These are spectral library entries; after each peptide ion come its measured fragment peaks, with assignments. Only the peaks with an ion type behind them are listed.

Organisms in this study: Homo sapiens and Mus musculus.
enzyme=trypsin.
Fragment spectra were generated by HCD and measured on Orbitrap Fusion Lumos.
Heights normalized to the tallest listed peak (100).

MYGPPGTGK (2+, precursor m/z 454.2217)
```
147.113 (10) y1
155.082 (5) internal-GP
221.092 (2) internal-YG
252.134 (3) internal-GPP
267.117 (87) a2
278.658 (7) y6^2
295.111 (8) b2
305.183 (4) y3
352.133 (5) b3
410.204 (5) internal-PPGTG
441.246 (4) y5-18
459.256 (19) y5
538.299 (4) y6-18
556.309 (33) y6
595.320 (13) y7-18
613.331 (100) y7
776.393 (36) y8
```
ID confidence: 99%

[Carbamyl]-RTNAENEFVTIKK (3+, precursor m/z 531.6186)
```
147.113 (20) y1
173.129 (31) internal-VT-28
200.114 (17) b1
201.124 (13) internal-VT
216.098 (7) internal-TN
226.083 (14) internal-EN-18
242.187 (11) internal-IK
244.093 (13) internal-EN
257.198 (7) y2-18
275.208 (32) y2
294.708 (6) y5^2
308.146 (7) b5^2
330.182 (7) internal-FVT-18
348.192 (7) internal-FVT
368.242 (12) y6^2
388.292 (14) y3
415.205 (40) b3
421.176 (6) b7-17^2
423.758 (11) y7-18^2
429.689 (24) b7^2
458.248 (17) a4
469.215 (6) b4-17
486.243 (100) b4
489.340 (70) y4
489.785 (6) y8^2
525.615 (6) p-18^3
525.945 (18) p-17^3
581.312 (23) y10-17^2
587.290 (13) a5
588.408 (77) y5
598.259 (9) b5-17
615.284 (91) b5
712.304 (9) b6-17
729.327 (58) b6
735.476 (70) y6
830.376 (6) a7
841.344 (17) b7-17
846.507 (8) y7-18
858.369 (82) b7
864.519 (22) y7
961.535 (9) y8-17
978.560 (27) y8
988.412 (14) b8-17
1005.437 (24) b8
```
ID confidence: 85%